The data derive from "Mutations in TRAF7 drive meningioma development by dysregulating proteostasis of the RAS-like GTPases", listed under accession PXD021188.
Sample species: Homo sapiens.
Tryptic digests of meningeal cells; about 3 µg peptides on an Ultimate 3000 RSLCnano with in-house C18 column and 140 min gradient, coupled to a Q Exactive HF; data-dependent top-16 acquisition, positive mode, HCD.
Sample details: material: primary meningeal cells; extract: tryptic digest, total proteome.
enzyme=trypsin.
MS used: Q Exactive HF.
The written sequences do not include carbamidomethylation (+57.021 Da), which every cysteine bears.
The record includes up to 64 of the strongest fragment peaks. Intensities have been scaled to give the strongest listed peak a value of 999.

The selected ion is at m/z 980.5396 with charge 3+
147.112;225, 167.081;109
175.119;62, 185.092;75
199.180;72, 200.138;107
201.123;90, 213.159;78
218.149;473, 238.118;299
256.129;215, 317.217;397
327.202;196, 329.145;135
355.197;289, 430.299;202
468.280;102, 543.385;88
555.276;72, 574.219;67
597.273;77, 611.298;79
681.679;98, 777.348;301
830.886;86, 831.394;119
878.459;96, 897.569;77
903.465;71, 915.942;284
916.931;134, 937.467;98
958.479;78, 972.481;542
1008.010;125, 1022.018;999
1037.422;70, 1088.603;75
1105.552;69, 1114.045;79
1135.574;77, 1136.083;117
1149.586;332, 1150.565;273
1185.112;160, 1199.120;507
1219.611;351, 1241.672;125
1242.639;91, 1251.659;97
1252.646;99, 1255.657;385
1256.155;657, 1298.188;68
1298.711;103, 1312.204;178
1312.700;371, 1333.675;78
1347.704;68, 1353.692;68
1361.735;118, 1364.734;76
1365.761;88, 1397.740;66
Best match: RAFSEADMERPLQELGLVPSAVLIVAK - 99%
Mods: none
Chemical formula: C131H219N35O39S
Calculated monoisotopic mass: 2938.5950 Da
Protein's organism: Homo sapiens
Measured neutral mass: 2938.597 Da
Order not shown by the fragments: R1-D7, M8-E9, P11-E14, L15-G16, P19-S20
Ion assignments:
147.112;225 y1, 167.081;109 internal-PS-H2O
175.119;62 n/a, 185.092;75 internal-PS
199.180;72 n/a, 200.138;107 y2-H2O
201.123;90 y2-NH3, 213.159;78 internal-LV
218.149;473 y2, 238.118;299 internal-PSA-H2O
256.129;215 internal-PSA, 317.217;397 y3
327.202;196 n/a, 329.145;135 n/a
355.197;289 internal-VPSA, 430.299;202 y4
468.280;102 internal-PSAVL, 543.385;88 y5
555.276;72 n/a, 574.219;67 n/a
597.273;77 b10++, 611.298;79 n/a
681.679;98 n/a, 777.348;301 b7
830.886;86 b14++, 831.394;119 b14++ 13C
878.459;96 n/a, 897.569;77 y9
903.465;71 n/a, 915.942;284 b16++
916.931;134 n/a, 937.467;98 n/a
958.479;78 n/a, 972.481;542 b17++
1008.010;125 n/a, 1022.018;999 b18++
1037.422;70 b9, 1088.603;75 n/a
1105.552;69 b20-NH3++, 1114.045;79 b20++
1135.574;77 n/a, 1136.083;117 n/a
1149.586;332 b21++, 1150.565;273 n/a
1185.112;160 n/a, 1199.120;507 b22++
1219.611;351 n/a, 1241.672;125 n/a
1242.639;91 n/a, 1251.659;97 n/a
1252.646;99 n/a, 1255.657;385 b23++
1256.155;657 b23++ 13C, 1298.188;68 n/a
1298.711;103 n/a, 1312.204;178 b24++
1312.700;371 b24++ 13C, 1333.675;78 n/a
1347.704;68 y25-H2O++, 1353.692;68 n/a
1361.735;118 b25++, 1364.734;76 n/a
1365.761;88 n/a, 1397.740;66 n/a